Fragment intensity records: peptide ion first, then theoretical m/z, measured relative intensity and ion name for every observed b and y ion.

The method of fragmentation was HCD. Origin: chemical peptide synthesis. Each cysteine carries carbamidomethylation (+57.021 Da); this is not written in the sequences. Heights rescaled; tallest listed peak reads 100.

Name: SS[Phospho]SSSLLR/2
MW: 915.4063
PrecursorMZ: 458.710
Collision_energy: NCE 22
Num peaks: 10
175.1190 32 y1
255.0377 40 b2
288.2030 29 y2
331.6952 5 y6++
401.2871 30 y3
415.1944 3 y7++
488.3191 78 y4
575.3511 100 y5
662.3832 94 y6
829.3815 6 y7

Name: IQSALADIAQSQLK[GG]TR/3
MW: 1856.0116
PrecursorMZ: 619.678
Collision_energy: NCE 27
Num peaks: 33
175.1190 12 y1
242.1499 100 b2
276.1666 35 y2
316.1979 4 y4++
329.1819 16 b3
380.2272 1 y5++
400.2191 12 b4
423.7432 12 y6++
487.7725 11 y7++
513.3031 9 b5
518.3045 53 y3
523.2911 16 y8++
579.8331 8 y9++
584.3402 7 b6
631.3886 53 y4
637.3466 15 y10++
672.8651 30 y11++
699.3672 46 b7
729.4072 24 y12++
759.4471 35 y5
764.9257 15 y13++
791.4334 2 b14++
808.4418 100 y14++
812.4512 12 b8
846.4792 89 y6
872.4710 11 y15++
883.4883 6 b9
974.5378 52 y7
1045.5748 57 y8
1098.5790 3 b11
1158.6589 10 y9
1273.6859 14 y10
1344.7230 8 y11

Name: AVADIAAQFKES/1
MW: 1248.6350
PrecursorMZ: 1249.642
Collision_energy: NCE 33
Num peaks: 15
171.1128 43 b2
242.1499 22 b3
357.1768 100 b4
363.1874 37 y3
470.2609 51 b5
510.2558 20 y4
541.2980 52 b6
612.3351 36 b7
638.3144 13 y5
709.3515 17 y6
740.3937 12 b8
780.3887 8 y7
887.4622 7 b9
893.4727 5 y8
1144.5997 18 b11

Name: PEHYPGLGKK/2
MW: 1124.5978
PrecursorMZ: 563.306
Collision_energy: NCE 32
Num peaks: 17
147.1128 21 y1
227.1026 15 b2
275.2078 3 y2
332.2292 8 y3
364.1616 31 b3
450.2585 66 y8++
490.2534 7 b9++
502.3347 6 y5
514.7798 13 y9++
527.2249 20 b4
599.3875 100 y6
762.4509 44 y7
794.3832 8 b7
851.4046 8 b8
899.5098 23 y8
979.4996 7 b9
1028.5524 8 y9

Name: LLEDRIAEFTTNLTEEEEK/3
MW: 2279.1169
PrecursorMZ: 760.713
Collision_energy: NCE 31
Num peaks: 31
147.1128 12 y1
203.1026 5 y3++
227.1754 27 b2
276.1554 15 y2
405.1980 11 y3
470.7585 10 b8++
496.2326 4 y8++
534.2406 25 y4
544.2928 5 b9++
594.8166 7 b10++
627.3461 18 b5
663.2832 27 y5
702.3619 2 b12++
740.4301 9 b6
758.9039 12 b13++
764.3309 100 y6
811.4672 22 b7
877.4149 40 y7
905.4469 1 y15++
940.5098 79 b8
962.9604 6 y16++
991.4578 44 y8
1027.4817 25 y17++
1084.0237 7 y18++
1087.5782 42 b9
1092.5055 34 y9
1188.6259 12 b10
1193.5532 13 y10
1289.6736 5 b11
1340.6216 4 y11
1403.7166 6 b12

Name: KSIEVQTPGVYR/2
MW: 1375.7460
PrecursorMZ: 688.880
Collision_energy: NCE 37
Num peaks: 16
175.1190 42 y1
216.1343 19 b2
329.2183 8 b3
338.1823 11 y2
458.2609 11 b4
494.2722 8 y4
557.3293 8 b5
591.3250 94 y5
685.3879 5 b6
692.3726 61 y6
786.4356 3 b7
820.4312 100 y7
919.4996 98 y8
1048.5422 97 y9
1161.6262 53 y10
1248.6583 94 y11

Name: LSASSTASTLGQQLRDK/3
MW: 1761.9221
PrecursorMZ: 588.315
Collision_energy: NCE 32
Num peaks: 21
147.1128 9 y1
201.1234 30 b2
262.1397 2 y2
418.2408 8 y3
422.7354 2 y7++
479.2774 2 y8++
531.3250 9 y4
573.3173 18 y10++
608.8359 25 y11++
659.3597 40 y12++
702.8757 49 y13++
746.3917 67 y14++
781.9103 86 y15++
787.4421 6 y6
825.4263 100 y16++
844.4636 55 y7
957.5476 15 y8
1058.5953 22 y9
1145.6273 26 y10
1216.6644 16 y11
1317.7122 5 y12

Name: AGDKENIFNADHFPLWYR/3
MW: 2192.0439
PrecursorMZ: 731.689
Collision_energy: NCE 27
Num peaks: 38
129.0659 1 b2
175.1190 7 y1
244.0928 2 b3
338.1823 4 y2
367.7029 3 y5++
372.1878 6 b4
441.2371 2 y6++
501.2303 7 b5
509.7665 21 y7++
524.2616 2 y3
530.7565 1 b10++
567.2800 6 y8++
588.2700 2 b11++
602.7985 4 y9++
615.2733 4 b6
637.3456 1 y4
656.7994 49 b12++
659.8200 6 y10++
728.3574 15 b7
730.3337 41 b13++
733.3542 19 y11++
734.3984 100 y5
778.8600 1 b14++
789.8962 8 y12++
835.4021 4 b15++
846.9177 21 y13++
875.4258 6 b8
881.4669 30 y6
911.4390 32 y14++
928.4418 3 b16++
975.4865 4 y15++
989.4687 2 b9
1018.5258 11 y7
1060.5059 4 b10
1061.5107 1 y17++
1133.5527 4 y8
1175.5327 15 b11
1204.5898 1 y9

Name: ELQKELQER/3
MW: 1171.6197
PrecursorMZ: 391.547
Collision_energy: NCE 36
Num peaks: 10
175.1190 100 y1
243.1339 2 b2
304.1616 51 y2
371.1925 2 b3
401.7245 5 y6++
432.2201 76 y3
499.2875 2 b4
545.3042 59 y4
674.3468 67 y5
802.4418 11 y6